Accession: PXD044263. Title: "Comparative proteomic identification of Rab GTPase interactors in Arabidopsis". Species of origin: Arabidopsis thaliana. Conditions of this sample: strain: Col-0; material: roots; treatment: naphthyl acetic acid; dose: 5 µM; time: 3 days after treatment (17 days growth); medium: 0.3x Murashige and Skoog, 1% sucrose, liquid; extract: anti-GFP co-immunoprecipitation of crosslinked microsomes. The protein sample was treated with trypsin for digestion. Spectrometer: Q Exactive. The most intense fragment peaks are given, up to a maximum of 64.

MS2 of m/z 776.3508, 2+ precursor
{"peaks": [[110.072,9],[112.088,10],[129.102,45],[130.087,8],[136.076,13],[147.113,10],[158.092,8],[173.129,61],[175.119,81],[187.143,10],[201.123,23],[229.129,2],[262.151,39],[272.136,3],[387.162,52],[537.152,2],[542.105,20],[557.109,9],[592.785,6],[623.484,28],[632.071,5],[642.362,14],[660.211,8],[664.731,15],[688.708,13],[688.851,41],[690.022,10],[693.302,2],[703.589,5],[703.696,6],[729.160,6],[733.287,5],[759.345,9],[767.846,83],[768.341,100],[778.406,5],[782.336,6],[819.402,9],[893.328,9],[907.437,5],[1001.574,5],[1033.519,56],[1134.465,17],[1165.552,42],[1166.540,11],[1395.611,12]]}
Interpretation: RDDC(+57.02)VSC(+57.02)IQTAAR (99%)
PTMs: carbamidomethylation on C4 and carbamidomethylation on C7; Theoretical neutral mass: 1550.6930 Da; Species: Arabidopsis thaliana; Neutral mass: 1550.687 Da; Order not fixed by the main ion series: C4-S6, I8-Q9, T10-A12
Peak labels: 175.119: y1 | 819.402: y7 | 1165.552: y10 | 1395.611: y12 | 272.136: b2 | 387.162: b3 | 733.287: b6 | 893.328: b7 | 1134.465: b9 | 158.092: y1-17 | 229.129: y2-17 | 642.362: y6-17 | 767.846: p-17(2+) | 112.088: imm. R-17 | 768.341: p-17(2+) iso1